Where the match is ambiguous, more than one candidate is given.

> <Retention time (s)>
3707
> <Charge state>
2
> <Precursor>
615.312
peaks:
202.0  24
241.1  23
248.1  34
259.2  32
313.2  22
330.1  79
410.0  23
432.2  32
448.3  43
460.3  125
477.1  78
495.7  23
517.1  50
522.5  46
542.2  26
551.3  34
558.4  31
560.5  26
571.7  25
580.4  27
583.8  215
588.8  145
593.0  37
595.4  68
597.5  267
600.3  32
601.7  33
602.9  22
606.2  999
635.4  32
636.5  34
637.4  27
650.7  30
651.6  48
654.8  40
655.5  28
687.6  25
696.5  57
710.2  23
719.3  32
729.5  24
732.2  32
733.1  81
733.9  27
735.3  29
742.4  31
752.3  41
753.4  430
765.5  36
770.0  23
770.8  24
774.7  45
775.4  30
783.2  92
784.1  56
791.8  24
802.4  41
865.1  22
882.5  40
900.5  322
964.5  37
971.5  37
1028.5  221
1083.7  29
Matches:
#1 [Carbamidomethyl]-GSGAFGTFTVTK (prob. 75%)
Measured neutral mass: 1228.609 Da
Interpreted peaks: b(2) = 202.0 | b(3)-H2O = 241.1 | y(2) = 248.1 | b(3) = 259.2 | b(4) = 330.1 | y(4) = 448.3 | b(5)-NH3 = 460.3 | y(5) = 595.4 | precursor-H2O 2+ = 606.2 | y(6) = 696.5 | y(7)-H2O = 735.3 | y(7) = 753.4 | y(8)-H2O = 882.5 | y(8) = 900.5 | b(10)-H2O = 964.5 | y(9) = 971.5 | y(10) = 1028.5

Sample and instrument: In terms of species, the sample is from Staphylococcus aureus subsp. aureus str. Newman. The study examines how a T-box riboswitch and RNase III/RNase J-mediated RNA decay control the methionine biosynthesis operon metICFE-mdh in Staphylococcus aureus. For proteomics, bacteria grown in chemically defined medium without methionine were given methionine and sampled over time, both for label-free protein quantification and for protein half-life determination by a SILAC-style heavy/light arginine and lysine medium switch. Conditions of this sample: strain: Newman; material: cells; medium: chemically defined medium without methionine; treatment: methionine addition after methionine deprivation; dose: 10 mM methionine; time: 60 min after methionine addition; method: Orbitrap Elite, label-free. The sample was digested using trypsin. Fragmentation was carried out by CID. Fragment tolerance: 0.5 m/z.